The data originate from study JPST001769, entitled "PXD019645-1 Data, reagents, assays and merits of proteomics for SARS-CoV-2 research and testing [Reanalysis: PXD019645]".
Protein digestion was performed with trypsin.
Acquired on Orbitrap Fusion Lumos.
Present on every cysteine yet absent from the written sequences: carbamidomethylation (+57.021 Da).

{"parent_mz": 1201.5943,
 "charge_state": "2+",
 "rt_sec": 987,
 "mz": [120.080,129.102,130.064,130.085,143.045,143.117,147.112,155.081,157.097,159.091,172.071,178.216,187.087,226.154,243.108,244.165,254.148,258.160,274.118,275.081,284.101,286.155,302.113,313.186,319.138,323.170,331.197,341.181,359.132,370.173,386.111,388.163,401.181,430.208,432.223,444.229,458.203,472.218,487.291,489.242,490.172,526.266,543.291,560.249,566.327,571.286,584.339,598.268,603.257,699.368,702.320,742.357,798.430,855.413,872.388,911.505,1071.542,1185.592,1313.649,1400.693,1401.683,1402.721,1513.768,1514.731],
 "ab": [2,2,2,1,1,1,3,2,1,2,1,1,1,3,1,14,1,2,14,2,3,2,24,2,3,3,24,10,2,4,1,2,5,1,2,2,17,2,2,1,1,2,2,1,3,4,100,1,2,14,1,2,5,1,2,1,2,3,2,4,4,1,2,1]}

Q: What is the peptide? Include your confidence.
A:
* DWVGINGFLSQNCIVDPGVSPK	high

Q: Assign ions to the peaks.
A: 147.11 (y1+), 244.17 (y2+), 331.20 (y3+), 487.29 (y5+), 584.34 (y6+), 699.37 (y7+), 798.43 (y8+), 1071.54 (y10+), 1185.59 (y11+), 1313.65 (y12+), 1400.69 (y13+), 1513.77 (y14+), 302.11 (b2+), 401.18 (b3+), 458.20 (b4+), 571.29 (b5+), 742.36 (b7+), 129.10 (y1-H2O+), 130.09 (y1-NH3+), 226.15 (y2-H2O+), 313.19 (y3-H2O+), 566.33 (y6-H2O+), 284.10 (b2-H2O+), 872.39 (b8-NH3+), 274.12 (a2+), 430.21 (a4+), 543.29 (a5+), 155.08 (internal-PG), 157.10 (internal-VG), 172.07 (internal-NG), 243.11 (internal-QN), 254.15 (internal-PGV), 258.16 (internal-WV-CO), 275.08 (internal-NC), 286.16 (internal-WV), 319.14 (internal-NGF), 341.18 (internal-PGVS), 388.16 (internal-NCI), 432.22 (internal-INGF), 490.17 (internal-SQNC), 120.08 (immonium F), 159.09 (immonium W)